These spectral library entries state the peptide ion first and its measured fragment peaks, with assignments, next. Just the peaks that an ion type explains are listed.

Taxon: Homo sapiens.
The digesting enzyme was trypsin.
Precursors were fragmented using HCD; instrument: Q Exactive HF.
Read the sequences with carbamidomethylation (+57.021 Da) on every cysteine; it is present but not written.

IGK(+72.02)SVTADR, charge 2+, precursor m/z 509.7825
  223.108:15 (y4-NH3++)
  371.230:40 (b3+)
  462.232:28 (y4+)
  561.298:23 (y5+)
  648.334:100 (y6+)
  848.443:22 (y7+)
  905.469:62 (y8+)
Estimated confidence: very likely, 90%